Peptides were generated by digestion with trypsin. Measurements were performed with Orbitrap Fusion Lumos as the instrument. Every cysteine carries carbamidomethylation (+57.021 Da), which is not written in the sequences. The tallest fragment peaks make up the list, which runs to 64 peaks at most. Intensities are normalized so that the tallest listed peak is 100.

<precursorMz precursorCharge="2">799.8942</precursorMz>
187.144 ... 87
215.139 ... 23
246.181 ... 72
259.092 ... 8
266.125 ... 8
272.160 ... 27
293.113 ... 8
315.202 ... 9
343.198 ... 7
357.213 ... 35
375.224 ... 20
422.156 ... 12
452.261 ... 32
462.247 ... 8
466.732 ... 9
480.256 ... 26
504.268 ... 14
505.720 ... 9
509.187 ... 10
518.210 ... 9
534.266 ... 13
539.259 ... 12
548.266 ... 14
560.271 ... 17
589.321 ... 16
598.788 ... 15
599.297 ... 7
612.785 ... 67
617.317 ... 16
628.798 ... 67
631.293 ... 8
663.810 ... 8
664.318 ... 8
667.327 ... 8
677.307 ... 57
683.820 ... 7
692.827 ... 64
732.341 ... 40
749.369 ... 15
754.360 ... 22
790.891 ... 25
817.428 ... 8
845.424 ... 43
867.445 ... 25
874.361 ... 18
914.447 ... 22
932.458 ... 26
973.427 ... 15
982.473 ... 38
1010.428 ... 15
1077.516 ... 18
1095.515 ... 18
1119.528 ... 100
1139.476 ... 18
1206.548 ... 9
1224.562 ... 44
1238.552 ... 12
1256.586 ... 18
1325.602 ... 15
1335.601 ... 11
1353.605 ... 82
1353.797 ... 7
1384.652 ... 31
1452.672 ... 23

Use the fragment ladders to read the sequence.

With m/z 799.8942 and charge 2+, the precursor has a neutral mass of 1597.774 Da.

Beginning at water plus a proton (19.018), read the y ions from the C-terminus:
y2 246.181: +227.163 = perhaps K + V (order unknown)
y3 375.224: +129.043 = E
y4 504.268: +129.044 = E
y5 667.327: +163.059 = Y
y6 754.360: +87.033 = S
y7 867.445: +113.085 = L/I
y8 982.473: +115.028 = D
y9 1119.528: +137.055 = H
y10 1256.586: +137.058 = H
y ion 1384.652: +128.066 = perhaps Q, or A + G (order unknown)
From the final y ion to the full peptide (MH+): 214.13 = perhaps L/I + T (order unknown)

Reading from the N-terminal end, the b series starts at a proton (1.007):
b2 215.139: +214.132 = perhaps L/I + T (order unknown)
b3 272.160: +57.021 = G
b4 343.198: +71.038 = A
b5 480.256: +137.058 = H
b6 617.317: +137.061 = H
b7 732.341: +115.024 = D
b8 845.424: +113.083 = L/I
b9 932.458: +87.034 = S
b10 1095.515: +163.057 = Y
b11 1224.562: +129.047 = E
b12 1353.605: +129.043 = E
b13 1452.672: +99.067 = V
From the last b ion to the whole peptide (MH+ - H2O): 128.10 = K

Sequence with mass gaps: <gap 214.132>GAHHDLSYEEVK. Read L as L or I.

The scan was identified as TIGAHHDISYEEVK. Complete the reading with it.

TI weighs 214.132, for the gap of 214.132.
Its calculated mass is 1597.774 Da, and the precursor gives 1597.774.

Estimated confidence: 99%
Labelled peaks: a2 at 187.14, b2 at 215.14, y2 at 246.18, internal EE at 259.09, internal GAH at 266.13, b3 at 272.16, internal YE at 293.11, a4 at 315.20, b4 at 343.20, y3-H2O at 357.21, y3 at 375.22, internal YEE at 422.16, a5 at 452.26, b5-H2O at 462.25, b9++ at 466.73, b5 at 480.26, y4 at 504.27, internal SYEE at 509.19, b10-H2O++ at 539.26, b10++ at 548.27, y9++ at 560.27, a6 at 589.32, b11++ at 612.79, b6 at 617.32, y10++ at 628.80, y11++ at 664.32, y5 at 667.33, b12++ at 677.31, y12-H2O++ at 683.82, y12++ at 692.83, b7 at 732.34, y13++ at 749.37, y6 at 754.36, parent-H2O++ at 790.89, a8 at 817.43, b8 at 845.42, y7 at 867.45, b9-H2O at 914.45, b9 at 932.46, y8 at 982.47, b10-H2O at 1077.52, b10 at 1095.52, y9 at 1119.53, b11-H2O at 1206.55, b11 at 1224.56, y10 at 1256.59, a12 at 1325.60, b12-H2O at 1335.60, b12 at 1353.61, y12 at 1384.65, b13 at 1452.67